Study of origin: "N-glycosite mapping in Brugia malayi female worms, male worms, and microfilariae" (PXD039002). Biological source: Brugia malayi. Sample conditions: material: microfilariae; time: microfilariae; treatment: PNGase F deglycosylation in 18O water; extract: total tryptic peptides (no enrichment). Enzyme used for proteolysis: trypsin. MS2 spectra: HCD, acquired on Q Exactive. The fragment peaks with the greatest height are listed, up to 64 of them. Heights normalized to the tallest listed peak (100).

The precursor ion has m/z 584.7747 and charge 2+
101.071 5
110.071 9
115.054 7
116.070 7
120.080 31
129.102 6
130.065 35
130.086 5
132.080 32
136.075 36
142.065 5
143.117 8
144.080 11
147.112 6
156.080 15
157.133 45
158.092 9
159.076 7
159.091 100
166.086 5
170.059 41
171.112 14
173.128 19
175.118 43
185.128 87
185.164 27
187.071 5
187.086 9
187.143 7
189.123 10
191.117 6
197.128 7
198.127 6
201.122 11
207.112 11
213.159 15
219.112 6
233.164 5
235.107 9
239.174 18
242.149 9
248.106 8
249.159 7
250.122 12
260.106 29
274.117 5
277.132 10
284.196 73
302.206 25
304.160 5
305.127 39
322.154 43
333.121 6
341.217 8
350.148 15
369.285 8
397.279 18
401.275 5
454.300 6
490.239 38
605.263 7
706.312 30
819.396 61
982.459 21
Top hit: WYLTDWER
Probability: 99%
Mods: none
Theoretical neutral mass: 1167.5349 Da
Explained intensity: 33%
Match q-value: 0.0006
Neutral mass: 1167.535 Da
Order taken from the database: none
Peak annotations: 159.091 Imm-W; 819.396 y6; 322.154 a2; 175.118 y1; 490.239 y3; 136.075 Imm-Y; 706.312 y5; 982.459 y7; 350.148 b2; 158.092 y1-17; 605.263 y4; 304.160 y2